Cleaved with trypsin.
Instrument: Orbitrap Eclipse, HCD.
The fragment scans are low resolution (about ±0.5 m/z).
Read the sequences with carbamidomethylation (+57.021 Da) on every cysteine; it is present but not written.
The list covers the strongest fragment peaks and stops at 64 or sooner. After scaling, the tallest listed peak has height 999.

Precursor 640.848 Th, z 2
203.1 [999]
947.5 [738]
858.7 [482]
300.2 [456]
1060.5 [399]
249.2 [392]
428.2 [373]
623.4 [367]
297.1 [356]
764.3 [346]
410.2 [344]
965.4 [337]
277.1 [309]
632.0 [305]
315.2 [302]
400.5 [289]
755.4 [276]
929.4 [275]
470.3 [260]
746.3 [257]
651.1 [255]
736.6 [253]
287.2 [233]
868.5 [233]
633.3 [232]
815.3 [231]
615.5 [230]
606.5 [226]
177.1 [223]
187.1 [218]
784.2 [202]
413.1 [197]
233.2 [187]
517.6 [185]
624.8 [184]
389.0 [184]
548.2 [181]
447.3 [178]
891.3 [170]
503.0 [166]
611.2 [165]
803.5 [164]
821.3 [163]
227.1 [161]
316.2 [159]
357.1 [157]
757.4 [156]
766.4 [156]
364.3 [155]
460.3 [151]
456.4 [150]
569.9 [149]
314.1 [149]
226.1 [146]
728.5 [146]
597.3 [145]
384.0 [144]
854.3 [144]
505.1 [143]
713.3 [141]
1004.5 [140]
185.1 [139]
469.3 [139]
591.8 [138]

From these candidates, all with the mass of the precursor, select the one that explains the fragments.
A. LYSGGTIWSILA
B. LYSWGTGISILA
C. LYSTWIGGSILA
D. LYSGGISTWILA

Final answer: C, LYSTWIGGSILA.

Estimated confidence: 0.99
Matched peaks: y2 203.1, b9-H2O 947.5, b10-H2O 1060.5, a2 249.2, b6 764.3, b9 965.4, b2 277.1, precursor-H2O²⁺ 632.0, b6-H2O 746.3, b4-H2O 447.3, b7 821.3, y3 316.2, b3 364.3, y5 460.3, y10 1004.5, y2-H2O 185.1